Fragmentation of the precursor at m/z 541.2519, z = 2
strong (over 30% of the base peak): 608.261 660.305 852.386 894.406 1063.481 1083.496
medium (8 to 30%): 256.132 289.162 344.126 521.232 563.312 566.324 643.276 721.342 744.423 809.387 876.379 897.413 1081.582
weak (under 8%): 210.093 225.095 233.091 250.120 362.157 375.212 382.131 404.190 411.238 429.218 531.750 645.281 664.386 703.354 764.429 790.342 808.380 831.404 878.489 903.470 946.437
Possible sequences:
1. QTMLSDSSGR (0.90)
Calculated mass: 1080.4870 Da
Intensity explained: 28%
Backbone bonds with an ion: 4 of 9
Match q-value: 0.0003
Protein: Ubiquinone biosynthesis protein COQ4, mitochondrial (COQ4, O13525)
Location: 134-143
Protein's organism: Saccharomyces cerevisiae
Neutral mass: 1080.489 Da
Explained peaks: y5 at 521.232; y6 at 608.261; y7 at 721.342; y8 at 852.386; b3-NH3 at 344.126

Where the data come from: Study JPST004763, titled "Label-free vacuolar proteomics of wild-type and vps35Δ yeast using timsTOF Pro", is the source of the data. Sample species: Saccharomyces cerevisiae. Recorded for this sample: strain: BY4741; material: isolated vacuoles; genotype: vps35 deletion; time: stationary phase. Protease for the digest: trypsin. Mass spectrometer used: timsTOF Pro.